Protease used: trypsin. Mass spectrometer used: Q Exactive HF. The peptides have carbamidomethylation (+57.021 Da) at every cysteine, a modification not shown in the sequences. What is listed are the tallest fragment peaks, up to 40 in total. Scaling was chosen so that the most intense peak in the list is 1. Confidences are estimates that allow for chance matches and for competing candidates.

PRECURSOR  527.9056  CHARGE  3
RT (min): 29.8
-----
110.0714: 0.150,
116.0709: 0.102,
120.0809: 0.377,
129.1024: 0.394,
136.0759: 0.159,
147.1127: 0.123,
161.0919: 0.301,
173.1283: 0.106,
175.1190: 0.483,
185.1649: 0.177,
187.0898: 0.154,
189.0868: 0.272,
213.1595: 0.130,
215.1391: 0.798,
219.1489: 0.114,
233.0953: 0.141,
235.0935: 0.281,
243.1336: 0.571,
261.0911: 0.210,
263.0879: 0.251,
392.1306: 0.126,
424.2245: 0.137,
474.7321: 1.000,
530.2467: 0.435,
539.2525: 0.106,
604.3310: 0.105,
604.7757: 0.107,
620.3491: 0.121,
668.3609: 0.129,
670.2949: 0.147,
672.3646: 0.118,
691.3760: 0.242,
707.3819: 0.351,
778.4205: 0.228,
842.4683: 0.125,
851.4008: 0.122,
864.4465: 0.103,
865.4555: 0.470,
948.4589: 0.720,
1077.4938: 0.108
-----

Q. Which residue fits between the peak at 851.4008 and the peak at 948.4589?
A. Taking the difference yields 97.0581, in agreement with proline (P), residue mass 97.0528.

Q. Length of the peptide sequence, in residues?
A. It has 13 residues.

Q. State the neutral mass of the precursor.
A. 1580.695 Da, obtained as 3 × (m/z − 1.00728).

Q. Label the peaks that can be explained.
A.
y1 +R 175.1190
y6 691.3760
y7 +C 851.4008
y8 +P 948.4589
y8^2+ 474.7321
y9 +E 1077.4938
y9^2+ 539.2525
y10^2+ +M 604.7757
y11^2+ +M 670.2949
b2 +LE 243.1336
y9-18^2+ 530.2467
a2 215.1391
int(EM-28) 233.0953
int(MM-28) 235.0935
int(EM) 261.0911
int(MM) 263.0879
int(EMM) 392.1306

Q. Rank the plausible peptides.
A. LEMMEPCSSVKDR
Conf.: 99%

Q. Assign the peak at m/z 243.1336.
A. The ion b2 gives the peak at m/z 243.1336; it corresponds to the first 2 residues (LE), charge 1+.